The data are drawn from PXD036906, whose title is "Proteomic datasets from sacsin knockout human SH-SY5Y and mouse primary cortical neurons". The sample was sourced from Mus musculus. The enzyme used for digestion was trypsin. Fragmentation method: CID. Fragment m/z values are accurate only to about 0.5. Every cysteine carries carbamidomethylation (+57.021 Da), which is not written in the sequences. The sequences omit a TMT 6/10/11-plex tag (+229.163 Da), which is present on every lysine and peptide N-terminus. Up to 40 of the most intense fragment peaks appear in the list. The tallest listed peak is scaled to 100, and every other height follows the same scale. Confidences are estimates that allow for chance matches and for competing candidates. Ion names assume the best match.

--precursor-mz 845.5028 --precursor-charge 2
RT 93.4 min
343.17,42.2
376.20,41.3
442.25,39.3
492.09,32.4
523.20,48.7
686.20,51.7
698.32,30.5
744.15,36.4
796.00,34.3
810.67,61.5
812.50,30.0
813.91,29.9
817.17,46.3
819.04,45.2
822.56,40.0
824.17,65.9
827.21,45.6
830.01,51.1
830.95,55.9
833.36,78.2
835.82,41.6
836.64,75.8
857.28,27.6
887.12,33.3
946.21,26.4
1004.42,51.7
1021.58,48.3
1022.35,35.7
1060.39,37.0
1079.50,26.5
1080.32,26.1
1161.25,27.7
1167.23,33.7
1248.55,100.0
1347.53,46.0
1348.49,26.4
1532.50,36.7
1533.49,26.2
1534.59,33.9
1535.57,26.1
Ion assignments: 343.17: b1 | 376.20: y1 | 442.25: b2 | 523.20: y2 | 686.20: y3 | 744.15: b5 | 833.36: y4 | 836.64: precursor-H2O++ | 857.28: b6 | 946.21: y5 | 1004.42: b7 | 1060.39: y6 | 1161.25: y7 | 1248.55: y8 | 1347.53: y9 | 1348.49: y9 13C
ID: LVSTNLFYFK [99%]
Molecular formula: C77[13C]8H130N14[15N]2O19
Intensity explained: 45%
Source protein: Maestro heat-like repeat-containing protein family member 1 (Mroh1, E0CZ22)
Location: 1567-1576
Species: Mus musculus
Precursor neutral mass: 1688.991 Da
Order not shown by the fragments: none